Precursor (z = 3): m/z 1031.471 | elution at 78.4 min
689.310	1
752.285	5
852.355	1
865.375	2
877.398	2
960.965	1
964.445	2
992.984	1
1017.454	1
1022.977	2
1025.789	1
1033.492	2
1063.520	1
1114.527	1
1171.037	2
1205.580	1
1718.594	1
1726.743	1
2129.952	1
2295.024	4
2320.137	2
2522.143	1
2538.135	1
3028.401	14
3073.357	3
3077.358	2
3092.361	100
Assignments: 752.29 y6; 865.38 y7; 964.45 y8; 1063.52 y9; 1726.74 b15; 1114.53 b20^2; 1171.04 b21^2; 1205.58 b22-H2O^2; 1025.79 precursor-NH3^3; 3092.36 precursor
Putative peptide: TLYDAELSQMQSHISDTSVVLSM(ox)DNNR + a sodium ion in place of a proton (+21.982 Da) (site open) (prob. 0.40); else another sequence or form (prob. 0.60)
Observed mass: 3091.391 Da

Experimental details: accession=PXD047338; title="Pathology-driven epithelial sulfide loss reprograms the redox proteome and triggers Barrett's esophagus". Organism: Homo sapiens. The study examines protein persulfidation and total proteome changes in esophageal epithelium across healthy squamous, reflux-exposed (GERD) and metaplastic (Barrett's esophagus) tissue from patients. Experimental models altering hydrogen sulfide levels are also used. Sample details: material: esophageal biopsy. Protease: trypsin. Mass spectrometer: timsTOF Pro 2.